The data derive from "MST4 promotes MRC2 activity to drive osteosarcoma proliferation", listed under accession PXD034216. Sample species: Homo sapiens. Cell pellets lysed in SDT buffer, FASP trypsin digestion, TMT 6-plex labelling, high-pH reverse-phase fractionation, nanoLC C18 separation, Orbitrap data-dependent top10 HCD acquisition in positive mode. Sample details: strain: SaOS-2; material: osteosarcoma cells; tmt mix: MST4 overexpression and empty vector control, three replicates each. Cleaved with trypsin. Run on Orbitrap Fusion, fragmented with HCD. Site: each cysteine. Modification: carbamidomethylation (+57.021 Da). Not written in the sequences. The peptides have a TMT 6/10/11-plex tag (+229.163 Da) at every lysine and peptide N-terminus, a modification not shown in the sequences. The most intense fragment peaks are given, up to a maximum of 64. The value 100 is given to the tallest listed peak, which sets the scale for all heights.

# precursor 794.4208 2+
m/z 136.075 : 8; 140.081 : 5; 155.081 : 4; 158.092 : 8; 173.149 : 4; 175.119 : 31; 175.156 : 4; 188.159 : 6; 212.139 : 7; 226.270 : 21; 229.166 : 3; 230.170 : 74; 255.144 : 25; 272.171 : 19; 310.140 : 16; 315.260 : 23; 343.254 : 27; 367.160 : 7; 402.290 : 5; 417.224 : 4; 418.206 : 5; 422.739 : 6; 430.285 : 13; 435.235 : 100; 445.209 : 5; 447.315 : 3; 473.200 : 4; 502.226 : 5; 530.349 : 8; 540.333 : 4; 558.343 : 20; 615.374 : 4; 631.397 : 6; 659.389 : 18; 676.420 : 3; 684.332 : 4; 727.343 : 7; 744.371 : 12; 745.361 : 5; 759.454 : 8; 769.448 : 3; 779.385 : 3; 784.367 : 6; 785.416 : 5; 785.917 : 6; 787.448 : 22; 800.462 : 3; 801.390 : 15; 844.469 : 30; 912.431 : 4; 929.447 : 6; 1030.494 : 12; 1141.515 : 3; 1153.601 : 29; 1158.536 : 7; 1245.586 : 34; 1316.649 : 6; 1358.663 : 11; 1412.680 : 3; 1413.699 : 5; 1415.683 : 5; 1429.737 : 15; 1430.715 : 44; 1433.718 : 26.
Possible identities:
1) LSQTQGPPDYPR 99%
Calculated monoisotopic mass: 1586.8256 Da
Error: +0.9 ppm
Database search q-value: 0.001
Source protein: Large ribosomal subunit protein mL49 (MRPL49, Q13405)
Location: 26-37
Observed mass: 1586.827 Da
Termini: one end was not made by the enzyme
Residues whose order the peaks leave open: P7-D9
Peak identities: 435.235 -> y3; 230.170 -> tag ion; 1245.586 -> y11; 175.119 -> y1; 844.469 -> b6; 1153.601 -> b9; 343.254 -> b1; 255.144 -> y2-NH3; 315.260 -> a1; 787.448 -> b5; 558.343 -> b3; 272.171 -> y2; 659.389 -> b4; 310.140 -> int(PPD); 801.390 -> y7; 430.285 -> b2; 1030.494 -> y9; 744.371 -> y6; 759.454 -> a5; 136.075 -> Imm-Y; 158.092 -> y1-NH3; 530.349 -> a3; 727.343 -> y6-NH3; 367.160 -> int(GPPD); 784.367 -> y7-NH3; 785.917 -> parent-H2O++ 13C; 631.397 -> a4; 929.447 -> y8; 785.416 -> parent-H2O++; 418.206 -> y3-NH3; 402.290 -> a2; 473.200 -> int(PPDY); 417.224 -> y3-H2O; 540.333 -> b3-H2O; 155.081 -> int(GP); 1141.515 -> y10-NH3; 769.448 -> b5-H2O